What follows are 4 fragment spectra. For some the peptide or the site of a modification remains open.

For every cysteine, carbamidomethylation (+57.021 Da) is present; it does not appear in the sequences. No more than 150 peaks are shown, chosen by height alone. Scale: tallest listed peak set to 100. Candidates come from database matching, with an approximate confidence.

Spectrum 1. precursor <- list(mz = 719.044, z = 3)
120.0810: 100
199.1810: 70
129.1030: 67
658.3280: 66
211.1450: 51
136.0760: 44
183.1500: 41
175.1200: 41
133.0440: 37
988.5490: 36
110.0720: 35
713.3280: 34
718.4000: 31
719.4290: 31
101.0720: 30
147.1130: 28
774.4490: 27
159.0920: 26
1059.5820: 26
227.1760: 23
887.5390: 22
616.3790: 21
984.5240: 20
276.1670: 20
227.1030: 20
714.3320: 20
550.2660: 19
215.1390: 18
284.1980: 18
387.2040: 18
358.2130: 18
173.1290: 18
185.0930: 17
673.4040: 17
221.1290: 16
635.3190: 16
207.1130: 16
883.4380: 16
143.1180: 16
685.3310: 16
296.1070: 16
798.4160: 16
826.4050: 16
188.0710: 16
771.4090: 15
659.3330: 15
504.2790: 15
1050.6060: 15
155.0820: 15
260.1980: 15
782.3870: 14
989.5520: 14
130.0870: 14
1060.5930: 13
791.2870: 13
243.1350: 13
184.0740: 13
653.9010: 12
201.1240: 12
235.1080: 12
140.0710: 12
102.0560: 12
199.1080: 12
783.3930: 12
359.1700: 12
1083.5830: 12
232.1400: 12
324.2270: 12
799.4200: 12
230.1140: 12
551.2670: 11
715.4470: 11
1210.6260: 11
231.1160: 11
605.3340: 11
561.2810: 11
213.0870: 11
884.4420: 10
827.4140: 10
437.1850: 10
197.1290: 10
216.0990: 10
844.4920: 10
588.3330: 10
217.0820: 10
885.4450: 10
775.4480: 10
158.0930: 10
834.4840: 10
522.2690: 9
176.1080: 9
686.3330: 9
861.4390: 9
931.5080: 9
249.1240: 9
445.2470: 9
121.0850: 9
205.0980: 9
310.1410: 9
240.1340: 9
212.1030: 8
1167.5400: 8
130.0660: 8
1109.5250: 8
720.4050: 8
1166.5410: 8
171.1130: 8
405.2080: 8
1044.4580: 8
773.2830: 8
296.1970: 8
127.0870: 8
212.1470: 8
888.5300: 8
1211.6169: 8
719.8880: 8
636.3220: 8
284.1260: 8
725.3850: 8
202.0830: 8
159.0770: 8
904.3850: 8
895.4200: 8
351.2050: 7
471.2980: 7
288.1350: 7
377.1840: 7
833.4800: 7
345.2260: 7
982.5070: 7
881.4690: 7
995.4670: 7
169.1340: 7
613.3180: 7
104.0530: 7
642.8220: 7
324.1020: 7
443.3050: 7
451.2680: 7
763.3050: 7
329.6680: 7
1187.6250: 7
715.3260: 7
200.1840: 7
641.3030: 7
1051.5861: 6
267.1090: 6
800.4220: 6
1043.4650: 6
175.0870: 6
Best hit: TKELFEHWVNVLPNQGSR via the M+1 peak, probability 55%
Fragment assignments:
- y1 +R, 175.12
- y5, 561.28
- y6 +P, 658.33
- y6(2+), 329.67
- y7 +L, 771.41
- y9 +NV, 984.52
- y10 +V, 1083.58
- b10(2+), 642.82
- y1-17, 158.09
- y6-17, 641.30
- imm Q, 101.07
- imm E, 102.06
- imm H, 110.07
- imm F, 120.08
- imm W, 159.09
- imm F M+1, 121.09
- y6 M+1, 659.33

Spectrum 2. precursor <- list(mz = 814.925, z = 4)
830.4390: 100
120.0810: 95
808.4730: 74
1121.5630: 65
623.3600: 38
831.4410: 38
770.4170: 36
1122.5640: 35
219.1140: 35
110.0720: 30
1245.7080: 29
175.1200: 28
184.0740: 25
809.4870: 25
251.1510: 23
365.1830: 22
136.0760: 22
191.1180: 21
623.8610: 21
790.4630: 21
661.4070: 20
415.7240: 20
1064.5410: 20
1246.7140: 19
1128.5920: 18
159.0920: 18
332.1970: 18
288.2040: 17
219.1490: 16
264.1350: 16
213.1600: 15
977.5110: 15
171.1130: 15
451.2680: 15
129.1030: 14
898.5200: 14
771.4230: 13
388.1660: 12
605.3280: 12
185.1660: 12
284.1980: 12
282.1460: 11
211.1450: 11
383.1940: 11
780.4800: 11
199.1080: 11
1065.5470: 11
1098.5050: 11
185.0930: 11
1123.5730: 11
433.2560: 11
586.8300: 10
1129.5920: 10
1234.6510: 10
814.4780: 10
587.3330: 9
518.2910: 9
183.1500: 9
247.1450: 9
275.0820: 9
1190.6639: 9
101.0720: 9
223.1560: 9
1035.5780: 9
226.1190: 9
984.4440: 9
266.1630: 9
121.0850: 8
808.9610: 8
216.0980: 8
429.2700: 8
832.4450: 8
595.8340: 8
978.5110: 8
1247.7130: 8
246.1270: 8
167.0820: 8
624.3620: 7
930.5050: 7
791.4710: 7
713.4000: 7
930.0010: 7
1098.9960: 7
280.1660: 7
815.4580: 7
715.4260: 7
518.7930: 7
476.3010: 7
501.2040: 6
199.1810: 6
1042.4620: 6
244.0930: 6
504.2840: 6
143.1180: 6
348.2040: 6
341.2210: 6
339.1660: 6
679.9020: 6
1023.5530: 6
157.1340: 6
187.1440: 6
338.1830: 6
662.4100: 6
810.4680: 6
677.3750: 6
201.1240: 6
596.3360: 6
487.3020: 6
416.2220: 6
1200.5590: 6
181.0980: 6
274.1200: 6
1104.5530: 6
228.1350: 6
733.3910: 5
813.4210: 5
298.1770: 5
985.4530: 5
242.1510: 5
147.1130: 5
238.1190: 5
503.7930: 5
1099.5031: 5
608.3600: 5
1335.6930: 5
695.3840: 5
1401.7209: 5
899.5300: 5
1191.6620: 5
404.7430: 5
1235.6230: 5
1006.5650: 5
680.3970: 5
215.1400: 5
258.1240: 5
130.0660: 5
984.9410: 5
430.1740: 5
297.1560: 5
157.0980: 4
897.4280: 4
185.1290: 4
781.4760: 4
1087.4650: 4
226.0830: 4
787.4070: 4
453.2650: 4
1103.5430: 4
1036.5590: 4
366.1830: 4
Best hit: AFLLNCLYSQSVNEWAIPLHKGPEALQR via the M+2 peak, probability 70% / AFLLN(+0.98)CLYSQSVNEWAIPLHKGPEALQR via the M+1 peak, probability 10% / AFLLNCLYSQSVN(+0.98)EWAIPLHKGPEALQR via the M+1 peak, probability 5%
Species: Neurospora crassa
Fragment assignments under the best match:
- y1 +R, 175.12
- y4 +ALQ, 487.30
- y6 +PE, 713.40
- y7 +G, 770.42
- y8 +K, 898.52
- y9 +H, 1035.58
- y9(2+), 518.29
- y11 +PL, 1245.71
- y11(2+), 623.36
- y12(2+) +I, 679.90
- y13(2+) +A, 715.43
- y14(2+) +W, 808.47
- y16(2+) +NE, 930.00
- b2 +AF, 219.11
- b3 +L, 332.20
- y6-18, 695.38
- y6-18(2+), 348.20
- b8-18, 977.51
- b9-18, 1064.54
- b21-17(2+), 1234.65
- a2, 191.12
- LLN internal, 341.22
- LNC internal, 388.17
- NEW internal, 430.17
- PLHK internal, 476.30
- imm Q, 101.07
- imm H, 110.07
- imm F, 120.08
- imm Y, 136.08
- imm W, 159.09
- imm F M+1, 121.09
- y9(2+) M+1, 518.79
- y11(2+) M+1, 623.86
- y11(2+) M+2, 624.36
- y7 M+1, 771.42
- y8 M+1, 899.53
- y16(2+) M+1, 930.51
- b8-18 M+1, 978.51
- b9-18 M+1, 1065.55
- y11 M+1, 1246.71
- y11 M+2, 1247.71

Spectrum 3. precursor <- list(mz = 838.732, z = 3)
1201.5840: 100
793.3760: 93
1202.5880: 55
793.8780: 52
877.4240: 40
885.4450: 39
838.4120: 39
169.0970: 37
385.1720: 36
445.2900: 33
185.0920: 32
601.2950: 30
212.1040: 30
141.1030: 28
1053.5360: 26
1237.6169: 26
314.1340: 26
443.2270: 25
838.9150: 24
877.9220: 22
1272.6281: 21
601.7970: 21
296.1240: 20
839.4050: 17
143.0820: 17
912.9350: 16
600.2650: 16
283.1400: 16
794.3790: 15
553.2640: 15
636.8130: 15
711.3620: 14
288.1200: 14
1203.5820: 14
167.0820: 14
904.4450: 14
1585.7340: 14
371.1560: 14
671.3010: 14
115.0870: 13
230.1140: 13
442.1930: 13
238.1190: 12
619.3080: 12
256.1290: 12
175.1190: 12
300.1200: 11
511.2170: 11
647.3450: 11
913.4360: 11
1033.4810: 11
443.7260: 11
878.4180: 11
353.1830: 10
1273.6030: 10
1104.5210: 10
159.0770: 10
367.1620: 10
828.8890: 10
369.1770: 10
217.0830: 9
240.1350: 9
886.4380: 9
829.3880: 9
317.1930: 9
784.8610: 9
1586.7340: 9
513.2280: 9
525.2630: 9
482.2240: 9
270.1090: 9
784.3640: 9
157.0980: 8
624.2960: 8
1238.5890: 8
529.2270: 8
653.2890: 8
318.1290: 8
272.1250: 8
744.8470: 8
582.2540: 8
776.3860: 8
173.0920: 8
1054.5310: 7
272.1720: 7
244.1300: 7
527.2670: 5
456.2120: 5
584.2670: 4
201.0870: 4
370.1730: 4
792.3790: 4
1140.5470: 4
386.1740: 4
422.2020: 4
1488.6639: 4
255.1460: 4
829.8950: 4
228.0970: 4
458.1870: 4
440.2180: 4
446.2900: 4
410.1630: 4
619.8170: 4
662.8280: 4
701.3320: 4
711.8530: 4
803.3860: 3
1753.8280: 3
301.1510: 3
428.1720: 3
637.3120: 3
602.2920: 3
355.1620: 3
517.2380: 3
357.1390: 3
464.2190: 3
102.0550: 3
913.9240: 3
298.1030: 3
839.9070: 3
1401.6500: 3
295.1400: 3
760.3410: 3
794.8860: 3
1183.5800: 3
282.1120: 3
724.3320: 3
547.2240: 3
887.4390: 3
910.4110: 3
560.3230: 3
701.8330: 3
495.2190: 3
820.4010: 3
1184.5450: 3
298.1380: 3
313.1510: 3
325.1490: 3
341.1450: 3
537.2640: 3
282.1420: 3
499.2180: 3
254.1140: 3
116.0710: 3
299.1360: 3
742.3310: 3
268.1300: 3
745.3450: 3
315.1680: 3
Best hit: AASASETAAPAPSEAPAEQESDKAAR via the M+1 peak, probability 99%
Modified residues: none
Calculated monoisotopic mass: 2512.1678 Da
Bonds covered: 20 of 25
Species: Neurospora crassa
Fragment assignments:
- y1 +R, 175.12
- y3 +AA, 317.19
- y4 +K, 445.29
- y5 +D, 560.32
- y6 +S, 647.35
- y7 +E, 776.39
- y8 +Q, 904.45
- y9 +E, 1033.48
- y9(2+), 517.24
- y10 +A, 1104.52
- y11 +P, 1201.58
- y11(2+), 601.30
- y12 +A, 1272.63
- y12(2+), 636.81
- y13 +E, 1401.65
- y13(2+), 701.33
- y14 +S, 1488.66
- y14(2+), 744.85
- y15 +P, 1585.73
- y15(2+), 793.38
- y16(2+) +A, 828.89
- y17 +P, 1753.83
- y17(2+), 877.42
- y18(2+) +A, 912.94
- b2 +AA, 143.08
- b3 +S, 230.11
- b4 +A, 301.15
- b9, 760.34
- y6-18(2+), 315.17
- y11-18, 1183.58
- y11-17, 1184.55
- y15-18(2+), 784.36
- y15-17(2+), 784.86
- b3-18, 212.10
- b4-18, 283.14
- b5-18, 370.17
- b6-18, 499.22
- b7-18, 600.27
- b8-18, 671.30
- b9-18, 742.33
- b11-18, 910.41
- a2, 115.09
- AP-28 internal, 141.10
- PS-28 internal, 157.10
- AS internal, 159.08
- PS-18 internal, 167.08
- AP internal, 169.10
- TA internal, 173.09
- PS internal, 185.09
- EA internal, 201.09
- SE internal, 217.08
- APS-18 internal, 238.12
- AAP internal, 240.14
- DK internal, 244.13
- APS internal, 256.13
- ASE-18 internal, 270.11
- ASE internal, 288.12
- PSE-18 internal, 296.12
- EAP internal, 298.14
- SET-18 internal, 300.12
- PSE internal, 314.13
- SET internal, 318.13
- PAPS internal, 353.18
- EAPA internal, 369.18
- APSE internal, 385.17
- AEQE internal, 458.19
- PAPSE internal, 482.22
- PAPSEA internal, 553.26
- imm E, 102.06
- APSE internal M+1, 386.17
- y4 M+1, 446.29
- y11(2+) M+1, 601.80
- y12(2+) M+1, 637.31
- y13(2+) M+1, 701.83
- y14(2+) M+1, 745.35
- y15(2+) M+1, 793.88
- y15(2+) M+2, 794.38
- y15(2+) M+3, 794.89
- y16(2+) M+1, 829.39
- y16(2+) M+2, 829.90
- y17(2+) M+1, 877.92
- y17(2+) M+2, 878.42
- y18(2+) M+1, 913.44
- y11 M+1, 1202.59
- y11 M+2, 1203.58
- y15 M+1, 1586.73

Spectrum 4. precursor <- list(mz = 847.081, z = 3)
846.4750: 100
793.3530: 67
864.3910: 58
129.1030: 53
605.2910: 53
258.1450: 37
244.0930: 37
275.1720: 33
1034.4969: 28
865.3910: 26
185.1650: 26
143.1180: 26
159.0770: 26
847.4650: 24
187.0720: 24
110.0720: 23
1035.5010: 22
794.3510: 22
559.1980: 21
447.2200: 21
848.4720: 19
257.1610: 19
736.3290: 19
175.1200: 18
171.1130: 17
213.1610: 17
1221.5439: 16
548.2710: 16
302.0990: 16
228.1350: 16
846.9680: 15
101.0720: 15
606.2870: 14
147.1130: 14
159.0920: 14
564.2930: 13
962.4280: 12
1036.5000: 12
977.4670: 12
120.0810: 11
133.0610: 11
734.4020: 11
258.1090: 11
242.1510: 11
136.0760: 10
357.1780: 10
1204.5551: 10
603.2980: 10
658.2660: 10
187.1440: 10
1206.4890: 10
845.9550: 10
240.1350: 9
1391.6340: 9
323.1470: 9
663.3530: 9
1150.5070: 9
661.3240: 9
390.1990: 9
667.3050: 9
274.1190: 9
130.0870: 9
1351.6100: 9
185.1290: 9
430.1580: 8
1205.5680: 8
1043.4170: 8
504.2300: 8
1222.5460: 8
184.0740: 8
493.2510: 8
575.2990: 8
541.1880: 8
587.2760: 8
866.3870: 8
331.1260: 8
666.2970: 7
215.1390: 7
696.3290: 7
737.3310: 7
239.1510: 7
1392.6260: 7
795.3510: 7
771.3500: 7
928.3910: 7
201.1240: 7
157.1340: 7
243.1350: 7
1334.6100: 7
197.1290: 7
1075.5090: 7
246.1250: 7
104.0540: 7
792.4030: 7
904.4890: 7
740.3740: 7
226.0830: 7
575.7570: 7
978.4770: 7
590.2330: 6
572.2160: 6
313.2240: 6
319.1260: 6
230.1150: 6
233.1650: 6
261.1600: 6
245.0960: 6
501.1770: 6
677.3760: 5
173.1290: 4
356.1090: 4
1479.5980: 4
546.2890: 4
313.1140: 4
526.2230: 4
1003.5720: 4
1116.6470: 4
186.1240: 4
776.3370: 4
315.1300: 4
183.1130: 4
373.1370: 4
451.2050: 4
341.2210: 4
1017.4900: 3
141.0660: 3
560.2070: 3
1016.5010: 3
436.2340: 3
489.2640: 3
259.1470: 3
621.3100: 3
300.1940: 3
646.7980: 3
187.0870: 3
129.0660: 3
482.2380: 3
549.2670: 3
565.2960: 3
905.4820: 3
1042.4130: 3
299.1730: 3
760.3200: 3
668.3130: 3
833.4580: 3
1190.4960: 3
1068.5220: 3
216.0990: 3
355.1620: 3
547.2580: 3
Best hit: DADQEVIQHGGALGLGIAGMGTGDQK via the M+1 peak, probability 99%
Modified residues: none
Calculated monoisotopic mass: 2537.2180 Da
Bonds covered: 22 of 25
Species: Neurospora crassa
Fragment assignments:
- y1 +K, 147.11
- y2 +Q, 275.17
- y3 +D, 390.20
- y4 +G, 447.22
- y5 +T, 548.27
- y6 +G, 605.29
- y7 +M, 736.33
- y8 +G, 793.35
- y9 +A, 864.39
- y10 +I, 977.47
- y11 +G, 1034.50
- b2 +DA, 187.07
- b3 +D, 302.10
- b4 +Q, 430.16
- b5 +E, 559.20
- b6 +V, 658.27
- b7 +I, 771.35
- b10(2+) +QHG, 547.26
- b11 +G, 1150.51
- b11(2+), 575.76
- b12 +A, 1221.54
- b13 +L, 1334.61
- b14 +G, 1391.63
- b14(2+), 696.33
- y1-18, 129.10
- y1-17, 130.09
- y2-18, 257.16
- y2-17, 258.15
- y3-17(2+), 187.09
- y6-18, 587.28
- y8-17, 776.34
- y11-18, 1016.50
- b5-18, 541.19
- a2, 159.08
- GA internal, 129.07
- LG-28 internal, 143.12
- AL-28 internal, 157.13
- LG internal, 171.11
- AL internal, 185.13
- VI-28 internal, 185.17
- VI internal, 213.16
- GTG internal, 216.10
- GLG internal, 228.14
- QE-28 internal, 230.12
- IQ internal, 242.15
- DQ internal, 244.09
- QE internal, 258.11
- GGAL internal, 299.17
- ADQ internal, 315.13
- QHG internal, 323.15
- GTGD internal, 331.13
- VIQ internal, 341.22
- QEV internal, 357.18
- DQE internal, 373.14
- IQHG internal, 436.23
- imm Q, 101.07
- imm M, 104.05
- imm H, 110.07
- DQ internal M+1, 245.10
- y2-17 M+1, 259.15
- y7 M+1, 737.33
- y8 M+1, 794.35
- y8 M+2, 795.35
- y9 M+1, 865.39
- y9 M+2, 866.39
- y10 M+1, 978.48
- y11 M+1, 1035.50
- y11 M+2, 1036.50
- b12 M+1, 1222.55
- b14 M+1, 1392.63

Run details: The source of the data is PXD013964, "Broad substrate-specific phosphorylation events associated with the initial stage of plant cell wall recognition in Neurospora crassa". The sample under study is from Neurospora crassa. Experimental condition: strain: FGSC 2489; genotype: wild type; medium: Vogel's salts, pre-grown on 2% sucrose; treatment: D-xylose; dose: 2 mM; time: 2 minute. Enzymatic digestion was performed using trypsin. What were the spectra measured on? Q Exactive.